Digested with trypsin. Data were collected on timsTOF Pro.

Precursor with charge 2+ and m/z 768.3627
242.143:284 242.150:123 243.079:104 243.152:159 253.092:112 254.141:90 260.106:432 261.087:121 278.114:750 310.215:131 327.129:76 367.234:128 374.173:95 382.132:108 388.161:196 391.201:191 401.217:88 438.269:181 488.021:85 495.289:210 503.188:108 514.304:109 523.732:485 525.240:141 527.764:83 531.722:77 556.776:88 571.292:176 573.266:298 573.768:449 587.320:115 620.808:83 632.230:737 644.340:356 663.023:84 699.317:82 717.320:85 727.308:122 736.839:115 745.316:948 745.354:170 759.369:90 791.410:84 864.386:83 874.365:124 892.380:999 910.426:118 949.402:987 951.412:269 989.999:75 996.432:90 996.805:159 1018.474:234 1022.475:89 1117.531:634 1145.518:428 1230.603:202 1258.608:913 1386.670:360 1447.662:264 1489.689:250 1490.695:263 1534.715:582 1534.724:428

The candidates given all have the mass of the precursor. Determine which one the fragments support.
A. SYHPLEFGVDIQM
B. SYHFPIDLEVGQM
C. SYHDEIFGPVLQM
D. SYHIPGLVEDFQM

Choose C, SYHDEIFGPVLQM. b and y ions that find a matching peak: 7 for A, 5 for B, 16 for C and 4 for D.

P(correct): 99%
Marked peaks:
mz,ion
278.114,y2
391.201,y3
587.320,y5
644.340,y6
791.410,y7
388.161,b3
503.188,b4
632.230,b5
745.316,b6
892.380,b7
949.402,b8
523.732,b9^2
1145.518,b10
573.266,b10^2
1258.608,b11
1386.670,b12
260.106,y2-H2O
261.087,y2-NH3
374.173,y3-NH3
727.308,b6-H2O
874.365,b7-H2O
620.808,b11-H2O^2
717.320,a6
864.386,a7
1117.531,a10
242.150,internal LQ
253.092,internal HD
367.234,internal GPVL
382.132,internal HDE
401.217,internal FGPV
438.269,internal PVLQ